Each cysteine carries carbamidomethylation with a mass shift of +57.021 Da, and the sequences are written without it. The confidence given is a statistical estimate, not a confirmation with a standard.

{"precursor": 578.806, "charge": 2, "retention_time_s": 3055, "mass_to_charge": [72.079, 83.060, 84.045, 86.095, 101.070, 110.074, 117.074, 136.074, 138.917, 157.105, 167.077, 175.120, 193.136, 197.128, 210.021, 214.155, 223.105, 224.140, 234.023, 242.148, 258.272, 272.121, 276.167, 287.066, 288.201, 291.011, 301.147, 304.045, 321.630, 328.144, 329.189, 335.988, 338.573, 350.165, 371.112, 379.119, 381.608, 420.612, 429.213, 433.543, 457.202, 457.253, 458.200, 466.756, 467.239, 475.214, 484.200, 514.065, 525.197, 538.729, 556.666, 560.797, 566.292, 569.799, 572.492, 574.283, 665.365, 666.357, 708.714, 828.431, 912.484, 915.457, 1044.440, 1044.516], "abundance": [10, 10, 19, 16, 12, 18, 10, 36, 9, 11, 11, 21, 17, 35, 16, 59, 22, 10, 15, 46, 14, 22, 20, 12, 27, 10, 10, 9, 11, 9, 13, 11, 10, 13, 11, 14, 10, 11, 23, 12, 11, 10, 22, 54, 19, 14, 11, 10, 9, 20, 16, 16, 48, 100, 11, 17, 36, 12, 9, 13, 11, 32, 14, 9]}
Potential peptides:
- QLSYVVEYR, 0.98
Modified residues: none | Bond coverage: 5 of 8 | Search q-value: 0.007 | Neutral mass: 1155.597 Da
Interpreted peaks:
72.079  imm V
84.045  imm E-H2O
86.095  imm L/I
101.070  a1
136.074  imm Y
175.120  y1
214.155  a2
224.140  b2-H2O
242.148  b2
475.214  b4-NH3
566.292  y4
569.799  prec-H2O++
574.283  b5-NH3
665.365  y5
828.431  y6
915.457  y7

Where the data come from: Derived from Haloferax mediterranei ATCC 33500. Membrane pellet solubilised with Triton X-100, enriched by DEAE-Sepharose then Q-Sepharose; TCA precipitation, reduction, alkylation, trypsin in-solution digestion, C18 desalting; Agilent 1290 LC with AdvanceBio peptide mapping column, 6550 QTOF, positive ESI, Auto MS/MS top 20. Recorded for this sample: strain: R-4 (ATCC 33500); material: membrane fraction (detergent micelles); genotype: wild type; treatment: anaerobic with 50 mM nitrate (denitrifying); time: 6 days anaerobic incubation; medium: 20% salt water with 0.5% yeast extract; extract: Triton X-100 solubilised membrane proteins; method: reversed-phase peptide LC, positive ESI QTOF, Auto MS/MS. Peptides were produced with trypsin as the protease. Fragmentation technique: CID.